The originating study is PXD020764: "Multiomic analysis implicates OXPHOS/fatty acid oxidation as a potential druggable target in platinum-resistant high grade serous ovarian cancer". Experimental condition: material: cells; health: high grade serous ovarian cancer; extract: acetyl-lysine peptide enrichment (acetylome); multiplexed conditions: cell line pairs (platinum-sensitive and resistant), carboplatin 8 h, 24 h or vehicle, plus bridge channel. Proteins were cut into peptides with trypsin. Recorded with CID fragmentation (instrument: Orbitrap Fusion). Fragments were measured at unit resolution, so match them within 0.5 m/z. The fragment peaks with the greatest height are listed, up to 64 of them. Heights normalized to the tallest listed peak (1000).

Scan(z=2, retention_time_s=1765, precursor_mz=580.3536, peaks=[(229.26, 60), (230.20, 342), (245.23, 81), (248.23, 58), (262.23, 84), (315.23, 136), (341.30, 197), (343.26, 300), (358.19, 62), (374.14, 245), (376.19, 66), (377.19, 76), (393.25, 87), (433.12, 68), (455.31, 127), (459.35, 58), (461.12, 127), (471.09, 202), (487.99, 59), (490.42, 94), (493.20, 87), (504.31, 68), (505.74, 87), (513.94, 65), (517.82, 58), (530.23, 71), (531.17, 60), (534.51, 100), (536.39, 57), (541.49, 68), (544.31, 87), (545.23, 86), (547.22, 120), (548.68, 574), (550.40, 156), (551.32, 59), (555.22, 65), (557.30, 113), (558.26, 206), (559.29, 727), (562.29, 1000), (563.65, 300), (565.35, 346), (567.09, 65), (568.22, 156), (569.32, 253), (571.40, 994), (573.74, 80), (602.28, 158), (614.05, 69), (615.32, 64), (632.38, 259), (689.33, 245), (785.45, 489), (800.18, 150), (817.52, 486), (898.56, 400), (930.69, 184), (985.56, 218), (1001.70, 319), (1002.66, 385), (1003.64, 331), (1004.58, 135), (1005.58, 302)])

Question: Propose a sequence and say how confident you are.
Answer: [+229.1629]-LQSGK[+42.0106]ISR
Certainty: 99%
Other contenders: none

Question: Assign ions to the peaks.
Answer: 262.23 y2; 315.23 a1; 343.26 b1; 358.19 y3-17; 393.25 b5^2; 530.23 a3; 558.26 b3; 571.40 precursor-18^2; 602.28 y5; 615.32 b4; 689.33 y6; 785.45 b5; 817.52 y7; 898.56 b6; 985.56 b7

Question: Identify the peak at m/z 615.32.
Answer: The ion b4 gives the peak at m/z 615.32; it corresponds to the first 4 residues (LQSG), charge 1+.